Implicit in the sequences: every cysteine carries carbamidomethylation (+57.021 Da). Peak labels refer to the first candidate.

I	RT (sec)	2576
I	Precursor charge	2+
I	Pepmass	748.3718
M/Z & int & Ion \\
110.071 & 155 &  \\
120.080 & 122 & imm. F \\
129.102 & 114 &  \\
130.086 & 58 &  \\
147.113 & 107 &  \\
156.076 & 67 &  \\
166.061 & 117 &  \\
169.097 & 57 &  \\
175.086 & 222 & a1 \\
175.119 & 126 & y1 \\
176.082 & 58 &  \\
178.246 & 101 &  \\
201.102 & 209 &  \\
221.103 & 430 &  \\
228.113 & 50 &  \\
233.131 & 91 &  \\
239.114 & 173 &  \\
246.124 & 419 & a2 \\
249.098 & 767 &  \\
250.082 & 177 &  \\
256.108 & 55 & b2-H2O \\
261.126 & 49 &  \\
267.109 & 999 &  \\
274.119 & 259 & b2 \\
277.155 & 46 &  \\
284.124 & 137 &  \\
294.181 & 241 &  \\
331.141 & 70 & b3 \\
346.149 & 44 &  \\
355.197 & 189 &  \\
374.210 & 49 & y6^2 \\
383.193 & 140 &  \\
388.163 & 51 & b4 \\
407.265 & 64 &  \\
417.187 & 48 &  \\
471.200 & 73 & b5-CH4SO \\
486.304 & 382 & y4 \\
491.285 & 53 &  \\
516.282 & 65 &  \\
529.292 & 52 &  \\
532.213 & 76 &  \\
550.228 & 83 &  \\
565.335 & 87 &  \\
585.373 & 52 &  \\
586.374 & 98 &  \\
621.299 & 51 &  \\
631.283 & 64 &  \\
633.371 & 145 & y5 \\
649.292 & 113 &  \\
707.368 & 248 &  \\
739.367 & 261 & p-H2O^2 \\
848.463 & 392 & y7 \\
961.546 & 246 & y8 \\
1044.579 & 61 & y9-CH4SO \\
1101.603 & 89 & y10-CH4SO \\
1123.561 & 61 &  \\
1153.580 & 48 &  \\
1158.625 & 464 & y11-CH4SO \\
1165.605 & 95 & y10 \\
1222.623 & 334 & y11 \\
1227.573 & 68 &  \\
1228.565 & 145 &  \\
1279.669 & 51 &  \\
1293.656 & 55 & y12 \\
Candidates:
1. W[+15.9949]AGGM[+15.9949]LTNFPTIR (90%)
Formula: C67H102N18O19S
Calculated mass: 1494.7289 Da
Backbone bonds with an ion: 10 of 12
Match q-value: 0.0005
Organism: Prevotella intermedia
Stretches of unproven order: P10-I12

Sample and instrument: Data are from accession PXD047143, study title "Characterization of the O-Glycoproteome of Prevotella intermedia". Organism of origin: Prevotella intermedia ATCC 25611 = DSM 20706. The sample: strain: ATCC 25611. Proteins were subjected to digestion with trypsin. Note that the instrument was Orbitrap Fusion Lumos.